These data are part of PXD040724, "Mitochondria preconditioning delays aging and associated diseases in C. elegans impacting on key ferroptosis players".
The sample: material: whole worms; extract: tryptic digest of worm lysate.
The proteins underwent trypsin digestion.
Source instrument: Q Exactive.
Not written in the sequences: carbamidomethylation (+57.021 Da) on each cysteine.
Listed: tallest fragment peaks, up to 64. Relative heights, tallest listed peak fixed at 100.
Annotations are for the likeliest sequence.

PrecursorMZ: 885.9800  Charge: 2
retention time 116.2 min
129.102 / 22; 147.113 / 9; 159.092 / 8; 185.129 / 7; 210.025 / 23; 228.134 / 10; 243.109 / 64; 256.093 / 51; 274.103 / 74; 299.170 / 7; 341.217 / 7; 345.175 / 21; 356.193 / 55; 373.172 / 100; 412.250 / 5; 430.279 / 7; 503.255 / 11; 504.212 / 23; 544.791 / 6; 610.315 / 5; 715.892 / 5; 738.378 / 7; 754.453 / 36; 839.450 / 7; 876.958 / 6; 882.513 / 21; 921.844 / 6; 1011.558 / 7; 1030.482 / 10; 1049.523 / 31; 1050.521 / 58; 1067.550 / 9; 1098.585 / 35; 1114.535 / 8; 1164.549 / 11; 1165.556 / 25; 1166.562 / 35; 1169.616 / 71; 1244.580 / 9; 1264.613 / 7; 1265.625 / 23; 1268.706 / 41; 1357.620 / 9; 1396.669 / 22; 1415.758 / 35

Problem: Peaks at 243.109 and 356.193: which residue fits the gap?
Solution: Gap 113.084: leucine or isoleucine (L/I), residue mass 113.084.

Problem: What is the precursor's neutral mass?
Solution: 1769.945 Da, which is the difference m/z − 1.00728 multiplied by 2.

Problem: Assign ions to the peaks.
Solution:
430.279	y4
754.453	y7 +PNL
882.513	y8 +Q
1011.558	y9 +E
1098.585	y10 +S
1169.616	y11 +A
1268.706	y12 +V
1415.758	y13 +F
243.109	b2 +NQ
356.193	b3 +L
503.255	b4 +F
1114.535	b10
876.958	precursor-H2O++
299.170	int. NLA

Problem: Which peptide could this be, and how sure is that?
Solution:
* NQLFVASEQPNLAALR [high]

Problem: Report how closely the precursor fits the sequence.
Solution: m/z (calc) = 885.9785; error = +1.7 ppm.

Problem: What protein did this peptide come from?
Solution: glutathione transferase (gst-28, Q9NAB2), residues 173 to 188.

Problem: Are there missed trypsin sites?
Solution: No missed sites.

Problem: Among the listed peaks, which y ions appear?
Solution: y4, y7, y8, y9, y10, y11, y12 and y13.